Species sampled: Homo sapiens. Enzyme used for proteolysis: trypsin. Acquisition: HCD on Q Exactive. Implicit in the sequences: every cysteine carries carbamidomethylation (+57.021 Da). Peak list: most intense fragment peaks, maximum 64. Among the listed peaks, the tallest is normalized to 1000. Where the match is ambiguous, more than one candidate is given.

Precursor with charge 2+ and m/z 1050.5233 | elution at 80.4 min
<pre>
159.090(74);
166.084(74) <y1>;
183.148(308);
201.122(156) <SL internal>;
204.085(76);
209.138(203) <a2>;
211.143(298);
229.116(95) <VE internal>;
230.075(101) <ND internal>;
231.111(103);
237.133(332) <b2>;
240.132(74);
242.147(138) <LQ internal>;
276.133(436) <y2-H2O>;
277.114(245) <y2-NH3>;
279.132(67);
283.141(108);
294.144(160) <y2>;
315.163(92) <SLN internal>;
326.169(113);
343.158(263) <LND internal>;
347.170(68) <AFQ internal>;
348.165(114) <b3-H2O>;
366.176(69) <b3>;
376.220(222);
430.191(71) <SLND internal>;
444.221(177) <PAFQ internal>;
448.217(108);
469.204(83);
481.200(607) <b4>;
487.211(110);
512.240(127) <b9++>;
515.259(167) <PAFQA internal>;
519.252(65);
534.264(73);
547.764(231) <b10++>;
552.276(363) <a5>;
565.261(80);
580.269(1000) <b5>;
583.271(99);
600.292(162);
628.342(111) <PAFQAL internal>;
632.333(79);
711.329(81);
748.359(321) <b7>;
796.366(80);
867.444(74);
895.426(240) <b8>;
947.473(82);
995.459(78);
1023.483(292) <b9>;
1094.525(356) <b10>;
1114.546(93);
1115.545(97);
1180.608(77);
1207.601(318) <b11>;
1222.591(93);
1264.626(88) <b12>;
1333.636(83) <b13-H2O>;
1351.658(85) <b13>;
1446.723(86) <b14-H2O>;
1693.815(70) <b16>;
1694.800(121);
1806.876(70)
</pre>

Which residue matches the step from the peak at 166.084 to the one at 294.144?
With a residue mass of 128.059, glutamine (Q) matches the gap of 128.060.

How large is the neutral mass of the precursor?
Subtract 1.00728 from the m/z and multiply the result by 2: 2099.032 Da.

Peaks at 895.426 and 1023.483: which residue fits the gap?
The separation is 128.057, consistent with glutamine (Q) at residue mass 128.059.

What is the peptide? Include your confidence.
HVEDVPAFQALGSLNDLQF (prob. 99%)

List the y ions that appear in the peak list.
y1 and y2.